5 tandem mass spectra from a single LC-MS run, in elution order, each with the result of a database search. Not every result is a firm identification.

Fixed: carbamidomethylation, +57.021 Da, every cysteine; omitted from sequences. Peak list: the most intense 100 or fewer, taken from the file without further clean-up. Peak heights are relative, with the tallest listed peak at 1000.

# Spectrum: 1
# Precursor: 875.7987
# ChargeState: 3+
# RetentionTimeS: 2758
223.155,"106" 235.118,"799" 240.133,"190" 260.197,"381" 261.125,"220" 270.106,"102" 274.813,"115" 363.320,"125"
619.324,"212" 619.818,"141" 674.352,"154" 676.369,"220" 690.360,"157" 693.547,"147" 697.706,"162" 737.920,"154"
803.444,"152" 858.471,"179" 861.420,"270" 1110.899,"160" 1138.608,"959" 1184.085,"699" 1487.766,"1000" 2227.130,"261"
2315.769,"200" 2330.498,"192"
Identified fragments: 260.20 [y2], 690.36 [y6], 803.44 [y7], 1138.61 [y10], 619.32 [b10++], 1487.77 [b12]
Possible identities: {"RIREFGVYSELHPHTLTAEEIK": "60%"}

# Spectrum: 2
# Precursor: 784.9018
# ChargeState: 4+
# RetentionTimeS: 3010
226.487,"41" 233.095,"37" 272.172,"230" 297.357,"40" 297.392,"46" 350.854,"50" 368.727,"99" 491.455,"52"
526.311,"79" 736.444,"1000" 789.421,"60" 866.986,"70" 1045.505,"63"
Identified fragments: 526.31 [y4], 736.44 [y6], 368.73 [y6++], 233.10 [b2], 1045.51 [b11]
Possible identities: {"TMVSGRLGGADIARSEYYSEGTVPLHTLR": "60%"}

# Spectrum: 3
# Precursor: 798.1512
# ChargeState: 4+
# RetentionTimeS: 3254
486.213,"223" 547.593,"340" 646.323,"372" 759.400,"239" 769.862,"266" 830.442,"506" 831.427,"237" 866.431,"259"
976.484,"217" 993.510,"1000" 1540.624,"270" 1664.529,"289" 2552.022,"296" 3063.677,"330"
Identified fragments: 646.32 [y5], 759.40 [y6], 830.44 [y7], 993.51 [y8], 976.48 [y8-NH3], 769.86 [b15-H2O++]
Possible identities: {"FGGTQHHRTAYAGATTGQQLLYALDEQVR": "60%"}

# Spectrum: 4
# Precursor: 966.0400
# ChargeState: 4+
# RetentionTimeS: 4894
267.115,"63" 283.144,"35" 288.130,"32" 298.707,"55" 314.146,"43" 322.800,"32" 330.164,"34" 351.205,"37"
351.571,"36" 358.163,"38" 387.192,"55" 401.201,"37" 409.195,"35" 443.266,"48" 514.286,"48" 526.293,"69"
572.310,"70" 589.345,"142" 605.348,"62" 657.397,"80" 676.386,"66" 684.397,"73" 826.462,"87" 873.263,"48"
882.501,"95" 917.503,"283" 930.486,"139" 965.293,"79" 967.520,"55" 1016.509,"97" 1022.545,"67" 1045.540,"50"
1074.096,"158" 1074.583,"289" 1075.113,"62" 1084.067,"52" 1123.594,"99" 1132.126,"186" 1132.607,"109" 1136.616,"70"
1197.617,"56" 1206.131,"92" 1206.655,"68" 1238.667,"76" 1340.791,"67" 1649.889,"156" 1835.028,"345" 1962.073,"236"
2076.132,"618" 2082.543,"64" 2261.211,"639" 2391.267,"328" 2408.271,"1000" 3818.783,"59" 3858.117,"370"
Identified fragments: 589.35 [y5], 676.39 [y6], 1238.67 [y12], 1649.89 [y16], 917.50 [y18++], 1962.07 [y19], 2076.13 [y20], 1074.10 [y21++], 2261.21 [y22], 2408.27 [y23], 401.20 [b4], 514.29 [b5], 684.40 [b7], 1340.79 [b13], 572.31 [y5-NH3], 1022.55 [y9-NH3], 2391.27 [y23-NH3], 605.35 [b12-H2O++], 1835.03 [b36-H2O++], 314.15 [int. ANQ], 330.16 [int. LTD]
Possible identities: {"ALTDLGIKTNVTLIFNANQALLAARAGATYVSPFLGR": "90%"}
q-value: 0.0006

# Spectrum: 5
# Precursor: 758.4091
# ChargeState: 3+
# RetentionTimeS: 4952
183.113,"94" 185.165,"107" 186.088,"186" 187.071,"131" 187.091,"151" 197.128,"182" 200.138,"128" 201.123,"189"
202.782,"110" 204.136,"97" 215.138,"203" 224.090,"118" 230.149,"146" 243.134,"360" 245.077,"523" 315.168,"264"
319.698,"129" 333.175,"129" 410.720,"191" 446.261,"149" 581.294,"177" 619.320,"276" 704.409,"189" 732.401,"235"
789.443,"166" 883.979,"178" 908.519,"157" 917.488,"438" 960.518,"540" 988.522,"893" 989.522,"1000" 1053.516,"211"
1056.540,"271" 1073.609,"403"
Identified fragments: 204.14 [y2], 333.18 [y3], 446.26 [y4], 619.32 [b5], 732.40 [b6], 917.49 [b8], 988.52 [b9], 315.17 [y3-H2O], 1056.54 [y10-NH3], 704.41 [a6], 989.52 [b9 isotope]
Possible identities: {"RLYEGIGQAIVQAADEILEGK": "90%"}
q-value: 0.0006

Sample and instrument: The peptides come from proteins digested with trypsin.